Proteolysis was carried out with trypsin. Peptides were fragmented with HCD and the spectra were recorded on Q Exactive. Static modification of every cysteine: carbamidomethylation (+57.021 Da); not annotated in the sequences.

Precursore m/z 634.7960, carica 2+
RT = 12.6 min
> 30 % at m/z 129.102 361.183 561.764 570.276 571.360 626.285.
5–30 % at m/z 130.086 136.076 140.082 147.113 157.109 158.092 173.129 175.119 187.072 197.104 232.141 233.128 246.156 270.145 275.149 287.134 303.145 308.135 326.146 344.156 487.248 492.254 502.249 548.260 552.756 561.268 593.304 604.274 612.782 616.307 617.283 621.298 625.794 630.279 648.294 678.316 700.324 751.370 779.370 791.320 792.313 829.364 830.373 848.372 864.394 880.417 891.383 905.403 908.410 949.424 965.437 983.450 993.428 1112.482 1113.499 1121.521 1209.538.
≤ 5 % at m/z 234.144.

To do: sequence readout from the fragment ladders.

For precursor m/z 634.7960 and charge 2+: neutral mass 1267.577 Da.

y ladder as read from the C-terminus, with water plus a proton (19.018) as the base:
y 361.183: +342.165 = a gap (could be R + W, in either order)
y 648.294: +287.111 = a gap (could be T + W, in either order)
y 848.372: +200.078 = a gap (could be A + E, in either order)
y 949.424: +101.052 = T
y 1112.482: +163.058 = Y
Delta (MH+ - last y): 156.10 = R

Start at 1.007 (a proton) and follow the b series from the N-terminus:
b 492.254: +491.247 = an unresolved gap
b 621.298: +129.044 = E
b 678.316: +57.018 = G
b 779.370: +101.054 = T
b 908.410: +129.040 = E
b 965.437: +57.027 = G
b 1121.521: +156.084 = R
Beyond the last b ion, up to the whole peptide (MH+, less water): 129.05 = E

Across the two ladders, b 492.254 to the complement of y 848.372: 71.03 = A

The spectrum matches RYTAEGTEGRE, whose calculated mass is 1267.579 Da.

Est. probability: 99%
Annotation:
m/z 136.08: Imm-Y
m/z 187.07: internal-EG
m/z 287.13: y2-NH3+
m/z 303.15: b2-NH3+
m/z 344.16: y3-NH3+
m/z 361.18: y3+
m/z 492.25: b4+
m/z 552.76: b10-NH3++
m/z 561.27: b10++
m/z 593.30: a5+
m/z 604.27: b5-NH3+
m/z 621.30: b5+
m/z 625.79: p-H2O++
m/z 626.29: p-NH3++
m/z 630.28: y6-H2O+
m/z 648.29: y6+
m/z 678.32: b6+
m/z 751.37: a7+
m/z 779.37: b7+
m/z 830.37: y8-H2O+
m/z 848.37: y8+
m/z 880.42: a8+
m/z 891.38: b8-NH3+
m/z 908.41: b8+
m/z 949.42: y9+
m/z 965.44: b9+
m/z 1112.48: y10+
m/z 1121.52: b10+